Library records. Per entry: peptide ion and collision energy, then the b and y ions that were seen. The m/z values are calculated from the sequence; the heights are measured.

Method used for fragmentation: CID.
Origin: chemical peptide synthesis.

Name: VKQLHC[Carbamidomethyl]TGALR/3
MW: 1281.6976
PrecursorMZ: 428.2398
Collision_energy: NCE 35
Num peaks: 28
175.119 3 y(1)
208.634 1 y(4)++
228.171 20 b(2)
235.160 1 b(4)++
259.158 1 y(5)++
288.203 2 y(2)
303.690 26 b(5)++
339.174 26 y(6)++
356.229 7 b(3)
359.240 6 y(3)
383.705 21 b(6)++
407.703 48 y(7)++
416.262 40 y(4)
462.740 2 b(8)++
464.245 27 y(8)++
469.313 5 b(4)
498.258 3 b(9)++
517.309 30 y(5)
528.274 100 y(9)++
554.800 3 b(10)++
592.322 60 y(10)++
606.372 15 b(5)
677.340 26 y(6)
766.403 1 b(6)
814.399 5 y(7)
867.451 1 b(7)
927.483 1 y(8)
1055.542 1 y(9)

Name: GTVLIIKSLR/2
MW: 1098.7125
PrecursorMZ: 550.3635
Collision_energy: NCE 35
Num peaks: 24
159.076 1 b(2)
175.119 5 y(1)
258.145 10 b(3)
288.203 5 y(2)
308.711 6 y(5)++
363.250 1 b(7)++
365.253 13 y(6)++
371.229 25 b(4)
375.235 44 y(3)
421.795 46 y(7)++
463.308 1 b(9)++
471.329 24 y(8)++
484.313 20 b(5)
503.330 50 y(4)
521.853 3 y(9)++
597.397 8 b(6)
616.414 100 y(5)
725.492 2 b(7)
729.498 74 y(6)
812.524 3 b(8)
842.582 25 y(7)
925.608 2 b(9)
941.651 4 y(8)
1042.698 1 y(9)

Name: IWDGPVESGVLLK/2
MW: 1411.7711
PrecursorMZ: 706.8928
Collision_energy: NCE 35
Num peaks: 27
260.197 2 y(2)
300.171 21 b(2)
373.226 6 y(7)++
373.281 6 y(3)
415.198 11 b(3)
471.287 1 y(9)++
472.219 10 b(4)
472.349 10 y(4)
499.798 1 y(10)++
529.371 5 y(5)
557.311 2 y(11)++
569.272 1 b(5)
616.403 13 y(6)
650.351 24 y(12)++
668.340 4 b(6)
745.445 10 y(7)
797.383 5 b(7)
844.514 2 y(8)
884.415 2 b(8)
941.436 31 b(9)
941.567 31 y(9)
998.588 40 y(10)
1040.505 5 b(10)
1113.615 100 y(11)
1153.589 4 b(11)
1266.673 5 b(12)
1299.694 2 y(12)

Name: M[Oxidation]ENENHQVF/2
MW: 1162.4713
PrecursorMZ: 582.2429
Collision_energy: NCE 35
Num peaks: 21
166.086 1 y(1)
265.155 4 y(2)
277.085 3 b(2)
322.661 1 y(5)++
387.182 1 y(6)++
391.128 1 b(3)
393.213 2 y(3)
444.204 1 y(7)++
450.169 26 b(7)++
499.703 100 b(8)++
508.725 3 y(8)++
520.171 3 b(4)
530.272 4 y(4)
634.214 2 b(5)
644.315 3 y(5)
771.273 2 b(6)
773.358 4 y(6)
887.401 5 y(7)
899.331 7 b(7)
998.400 6 b(8)
1016.443 1 y(8)

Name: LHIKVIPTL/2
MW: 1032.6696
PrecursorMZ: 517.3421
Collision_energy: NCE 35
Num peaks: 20
233.150 6 y(2)
251.150 50 b(2)
296.202 1 b(5)++
330.202 68 y(3)
352.745 1 b(6)++
364.234 20 b(3)
392.271 1 y(7)++
401.271 12 b(7)++
443.286 28 y(4)
451.795 83 b(8)++
460.800 54 y(8)++
492.329 3 b(4)
542.355 1 y(5)
591.398 10 b(5)
670.450 18 y(6)
704.482 100 b(6)
783.534 74 y(7)
801.535 3 b(7)
902.582 5 b(8)
920.593 2 y(8)

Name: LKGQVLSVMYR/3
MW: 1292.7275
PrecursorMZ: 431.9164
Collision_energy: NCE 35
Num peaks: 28
150.108 1 b(3)++
175.119 8 y(1)
214.137 1 b(4)++
235.115 17 y(3)++
242.186 9 b(2)
263.671 5 b(5)++
284.649 25 y(4)++
299.208 3 b(3)
320.213 78 b(6)++
328.165 27 y(5)++
338.182 27 y(2)
363.729 17 b(7)++
384.707 16 y(6)++
413.263 36 b(8)++
434.241 1 y(7)++
469.223 78 y(3)
478.784 14 b(9)++
498.271 1 y(8)++
526.335 39 b(5)
560.315 4 b(10)++
568.291 25 y(4)
590.829 6 y(10)++
639.419 26 b(6)
655.323 100 y(5)
726.451 12 b(7)
768.407 3 y(6)
825.519 3 b(8)
956.560 1 b(9)